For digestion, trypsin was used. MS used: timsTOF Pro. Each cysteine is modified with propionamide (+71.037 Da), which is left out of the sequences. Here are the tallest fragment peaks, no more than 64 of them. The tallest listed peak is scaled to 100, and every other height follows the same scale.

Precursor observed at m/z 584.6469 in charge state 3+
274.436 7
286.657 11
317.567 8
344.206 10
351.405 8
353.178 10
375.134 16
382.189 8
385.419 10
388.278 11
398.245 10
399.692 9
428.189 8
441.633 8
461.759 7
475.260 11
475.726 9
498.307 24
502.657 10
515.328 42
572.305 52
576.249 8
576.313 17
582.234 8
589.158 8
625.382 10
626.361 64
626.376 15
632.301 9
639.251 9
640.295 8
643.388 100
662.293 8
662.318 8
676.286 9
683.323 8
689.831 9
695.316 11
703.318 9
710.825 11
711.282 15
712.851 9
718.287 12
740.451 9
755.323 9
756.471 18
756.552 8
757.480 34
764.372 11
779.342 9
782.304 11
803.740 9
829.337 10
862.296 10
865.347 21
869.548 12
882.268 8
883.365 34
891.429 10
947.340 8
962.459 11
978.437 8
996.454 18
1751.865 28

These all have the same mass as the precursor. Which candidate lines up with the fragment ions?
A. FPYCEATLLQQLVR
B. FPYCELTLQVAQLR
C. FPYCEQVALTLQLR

Candidate A: FPYCEATLLQQLVR. Matched fragment ions of the b and y series: 9 for A, 2 for B and 2 for C.

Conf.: 0.98
Fragment matches:
y5 643.388
y5-NH3 626.361
y4 515.328
b7 883.365
y4-NH3 498.307
b7-H2O 865.347
y6 756.471
b8 996.454
internal CEA 375.134
b5 711.282
y7 869.548
b6 782.304
b8-H2O 978.437
b4 582.234